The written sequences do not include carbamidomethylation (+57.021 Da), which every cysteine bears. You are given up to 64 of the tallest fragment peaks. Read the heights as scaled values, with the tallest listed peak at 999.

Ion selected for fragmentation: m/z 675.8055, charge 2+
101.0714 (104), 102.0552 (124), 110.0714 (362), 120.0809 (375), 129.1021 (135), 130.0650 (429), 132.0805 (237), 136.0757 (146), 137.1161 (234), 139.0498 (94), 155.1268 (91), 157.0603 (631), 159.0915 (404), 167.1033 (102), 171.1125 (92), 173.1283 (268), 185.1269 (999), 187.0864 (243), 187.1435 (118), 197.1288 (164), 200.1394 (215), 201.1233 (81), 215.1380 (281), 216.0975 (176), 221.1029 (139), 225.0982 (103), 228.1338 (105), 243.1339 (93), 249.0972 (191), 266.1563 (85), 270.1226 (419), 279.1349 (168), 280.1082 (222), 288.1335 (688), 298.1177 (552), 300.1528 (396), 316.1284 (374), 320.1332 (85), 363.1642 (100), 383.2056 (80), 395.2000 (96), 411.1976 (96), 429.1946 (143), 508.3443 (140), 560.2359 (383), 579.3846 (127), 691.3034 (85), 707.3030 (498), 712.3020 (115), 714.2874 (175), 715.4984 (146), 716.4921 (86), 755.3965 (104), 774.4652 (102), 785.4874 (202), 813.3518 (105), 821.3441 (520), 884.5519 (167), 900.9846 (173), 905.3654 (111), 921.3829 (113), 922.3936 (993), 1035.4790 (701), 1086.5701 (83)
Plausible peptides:
* EWLTNFMEDR(+10) (0.99)
Elemental formula: C53[13C]6H85N11[15N]4O19S
Share of listed intensity explained: 53%
Bonds covered: 8 of 9
Neutral mass: 1349.596 Da
Matched peaks:
185.1269: y1
300.1528: y2
429.1946: y3
560.2359: y4
707.3030: y5
821.3441: y6
922.3936: y7
1035.4790: y8
316.1284: b2
905.3654: y7-NH3
298.1177: b2-H2O
411.1976: b3-H2O
102.0552: a1
288.1335: a2
187.1435: int(LT-CO)
197.1288: int(LT-H2O)
215.1380: int(LT)
216.0975: int(TN)
363.1642: int(TNF)
120.0809: immonium F
159.0915: immonium W

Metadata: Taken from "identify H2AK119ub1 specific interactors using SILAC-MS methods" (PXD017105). In terms of species, the sample is from Homo sapiens. Proteolysis: trypsin. Acquired on Q Exactive with HCD.